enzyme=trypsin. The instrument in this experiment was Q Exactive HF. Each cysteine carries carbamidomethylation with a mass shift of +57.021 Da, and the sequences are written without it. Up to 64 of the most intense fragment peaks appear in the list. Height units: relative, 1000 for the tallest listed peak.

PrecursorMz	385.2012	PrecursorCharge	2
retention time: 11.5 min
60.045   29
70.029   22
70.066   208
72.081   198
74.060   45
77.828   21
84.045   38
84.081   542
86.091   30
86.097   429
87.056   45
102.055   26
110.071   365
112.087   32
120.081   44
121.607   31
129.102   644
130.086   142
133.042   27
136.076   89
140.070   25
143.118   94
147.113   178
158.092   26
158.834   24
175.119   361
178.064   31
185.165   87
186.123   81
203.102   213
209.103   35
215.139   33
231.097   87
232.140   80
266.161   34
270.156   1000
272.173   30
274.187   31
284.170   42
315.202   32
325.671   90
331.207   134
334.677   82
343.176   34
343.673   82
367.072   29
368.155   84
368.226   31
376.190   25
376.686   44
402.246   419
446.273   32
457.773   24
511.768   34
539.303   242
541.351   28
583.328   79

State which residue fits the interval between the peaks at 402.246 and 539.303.
Observed 137.057, residue mass 137.059, matched to histidine (H).

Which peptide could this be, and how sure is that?
TEHAVGR 99%

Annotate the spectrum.
72.081 [immonium V] | 74.060 [a1] | 84.045 [immonium E-H2O] | 102.055 [immonium E] | 110.071 [immonium H] | 112.087 [immonium R-NH3] | 158.092 [y1-NH3] | 175.119 [y1] | 203.102 [a2] | 209.103 [int(HA)] | 231.097 [b2] | 232.140 [y2] | 270.156 [y5++] | 325.671 [y6-H2O++] | 331.207 [y3] | 334.677 [y6++] | 368.155 [b3] | 376.686 [prec-NH3++] | 402.246 [y4] | 539.303 [y5]

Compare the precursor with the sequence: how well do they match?
Referenced to the computed m/z of 385.2012, the error is 0.0 ppm.

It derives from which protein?
GH18 domain-containing protein (100115837, A0A7M7G1W5), residues 349 to 355.

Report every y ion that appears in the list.
y1, y2, y3, y4, y5 and y6.

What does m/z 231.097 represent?
m/z 231.097 is due to b2, that is, the first 2 residues (TE), charge 1+.